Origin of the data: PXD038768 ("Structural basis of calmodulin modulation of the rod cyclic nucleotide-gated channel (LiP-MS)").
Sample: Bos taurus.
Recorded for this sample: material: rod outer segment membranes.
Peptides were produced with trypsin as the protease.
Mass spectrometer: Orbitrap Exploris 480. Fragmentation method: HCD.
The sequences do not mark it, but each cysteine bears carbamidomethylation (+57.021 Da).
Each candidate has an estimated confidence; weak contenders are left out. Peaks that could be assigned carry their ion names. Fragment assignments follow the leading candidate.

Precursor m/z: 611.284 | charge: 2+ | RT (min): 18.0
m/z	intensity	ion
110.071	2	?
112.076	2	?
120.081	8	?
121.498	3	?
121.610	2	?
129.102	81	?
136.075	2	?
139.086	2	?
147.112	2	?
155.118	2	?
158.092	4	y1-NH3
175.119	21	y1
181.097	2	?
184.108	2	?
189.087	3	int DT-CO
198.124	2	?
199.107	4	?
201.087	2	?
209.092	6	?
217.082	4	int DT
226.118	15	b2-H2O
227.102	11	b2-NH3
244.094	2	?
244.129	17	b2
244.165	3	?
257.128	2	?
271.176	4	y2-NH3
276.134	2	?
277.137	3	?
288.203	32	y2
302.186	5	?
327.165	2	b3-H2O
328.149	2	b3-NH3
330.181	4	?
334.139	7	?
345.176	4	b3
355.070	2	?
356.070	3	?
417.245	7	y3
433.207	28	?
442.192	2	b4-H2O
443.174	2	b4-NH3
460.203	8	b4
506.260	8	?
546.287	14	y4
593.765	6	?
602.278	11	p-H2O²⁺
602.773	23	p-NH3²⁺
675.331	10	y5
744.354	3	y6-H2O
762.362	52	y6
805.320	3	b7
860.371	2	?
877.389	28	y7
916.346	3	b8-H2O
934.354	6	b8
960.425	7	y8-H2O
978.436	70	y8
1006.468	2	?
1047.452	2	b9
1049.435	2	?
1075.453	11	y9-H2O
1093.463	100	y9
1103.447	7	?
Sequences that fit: {"KDTDSEEEIR": 0.99}
Modified residues: none
Chemical formula: C48H80N14O23
Calculated mass: 1220.5521 Da
Termini: one end was not made by the enzyme
Residues the ladder does not order: none